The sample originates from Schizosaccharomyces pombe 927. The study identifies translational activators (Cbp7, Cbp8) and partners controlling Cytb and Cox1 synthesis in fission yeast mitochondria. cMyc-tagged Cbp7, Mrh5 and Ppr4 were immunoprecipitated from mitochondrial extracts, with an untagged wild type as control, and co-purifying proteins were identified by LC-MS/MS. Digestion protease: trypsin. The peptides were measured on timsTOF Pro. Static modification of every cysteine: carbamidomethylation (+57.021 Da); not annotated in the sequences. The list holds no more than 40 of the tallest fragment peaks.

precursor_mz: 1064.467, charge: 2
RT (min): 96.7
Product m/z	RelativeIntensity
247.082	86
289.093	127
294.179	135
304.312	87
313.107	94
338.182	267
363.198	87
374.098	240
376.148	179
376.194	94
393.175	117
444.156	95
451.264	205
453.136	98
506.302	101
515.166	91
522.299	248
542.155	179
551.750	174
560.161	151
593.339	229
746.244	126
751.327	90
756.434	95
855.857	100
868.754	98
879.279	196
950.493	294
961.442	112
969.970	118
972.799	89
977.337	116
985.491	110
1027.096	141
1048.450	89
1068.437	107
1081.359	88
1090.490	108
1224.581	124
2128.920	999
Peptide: EM(+15.99)DADWDAEVDELAAIYR (prob. 0.90)
Molecular formula: C91H134N22O35S
Theoretical neutral mass: 2126.9103 Da
Intensity explained: 31%
Bond coverage: 6 of 17
Protein's organism: Schizosaccharomyces pombe
Residues whose order the peaks leave open: E1-D7, A8-V10, D11-L13, Y17-R18
Assignments: 950.493 is y8; 338.182 is y2; 522.299 is y4; 374.098 is b3-H2O; 593.339 is y5; 451.264 is y3; 879.279 is b7; 560.161 is b5-H2O; 746.244 is b6-H2O